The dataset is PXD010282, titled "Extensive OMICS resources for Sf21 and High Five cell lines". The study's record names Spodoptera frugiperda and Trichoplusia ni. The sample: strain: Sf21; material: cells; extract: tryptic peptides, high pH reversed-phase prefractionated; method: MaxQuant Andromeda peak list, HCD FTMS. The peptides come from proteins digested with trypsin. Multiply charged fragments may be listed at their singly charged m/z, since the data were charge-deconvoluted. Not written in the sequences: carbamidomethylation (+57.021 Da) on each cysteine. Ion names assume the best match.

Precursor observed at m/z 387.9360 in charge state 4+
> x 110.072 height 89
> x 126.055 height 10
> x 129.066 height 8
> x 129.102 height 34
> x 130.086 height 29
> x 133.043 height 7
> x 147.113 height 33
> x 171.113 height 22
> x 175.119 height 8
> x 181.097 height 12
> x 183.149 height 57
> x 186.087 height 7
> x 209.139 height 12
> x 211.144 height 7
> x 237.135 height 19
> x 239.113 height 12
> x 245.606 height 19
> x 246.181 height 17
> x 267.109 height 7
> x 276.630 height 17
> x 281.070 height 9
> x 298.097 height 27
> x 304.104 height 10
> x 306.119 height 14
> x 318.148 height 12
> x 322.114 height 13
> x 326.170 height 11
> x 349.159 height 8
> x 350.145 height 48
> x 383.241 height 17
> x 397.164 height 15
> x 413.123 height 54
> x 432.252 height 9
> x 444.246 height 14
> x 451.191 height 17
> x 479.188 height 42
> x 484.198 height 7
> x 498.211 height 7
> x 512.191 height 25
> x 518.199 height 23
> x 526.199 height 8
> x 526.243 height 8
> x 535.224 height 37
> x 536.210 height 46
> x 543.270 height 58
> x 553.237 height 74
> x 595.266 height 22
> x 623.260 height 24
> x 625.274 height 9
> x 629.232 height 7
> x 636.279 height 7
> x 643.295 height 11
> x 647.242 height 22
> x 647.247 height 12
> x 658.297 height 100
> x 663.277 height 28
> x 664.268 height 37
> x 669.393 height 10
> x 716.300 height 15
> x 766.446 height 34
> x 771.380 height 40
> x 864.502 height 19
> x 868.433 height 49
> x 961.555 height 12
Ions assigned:
m/z 110.07: H immonium
m/z 129.10: y1-H2O
m/z 130.09: y1-NH3
m/z 133.04: C(cam) immonium
m/z 147.11: y1
m/z 183.15: int. PI-CO
m/z 186.09: int. GQ
m/z 209.14: int. HV-CO
m/z 211.14: int. PI
m/z 237.14: int. HV
m/z 239.11: int. TH
m/z 246.18: y2
m/z 267.11: int. HE
m/z 298.10: int. CH
m/z 326.17: int. PID
m/z 349.16: b3-H2O
m/z 350.15: b3-NH3
m/z 383.24: y3
m/z 397.16: int. CHV
m/z 413.12: int. DCH
m/z 479.19: b4-NH3
m/z 512.19: int. DCHV
m/z 526.24: y4-NH3
m/z 535.22: b5-H2O
m/z 536.21: b5-NH3
m/z 543.27: y4
m/z 553.24: b5
m/z 623.26: int. PIDCH
m/z 658.30: y5
m/z 664.27: b6-NH3
m/z 771.38: y6
m/z 868.43: y7
Top hit: QTHEGQPIDCHVK [very strong]
Modifications: only the fixed ones
Mass error: -0.1 ppm
Share of listed intensity explained: 70%
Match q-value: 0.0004
Protein match: Gastrula zinc finger protein XlCGF17.1 (LOC118280325, A0A2H1V4N7)
Precursor neutral mass: 1547.715 Da
Order taken from the database: Q1-G5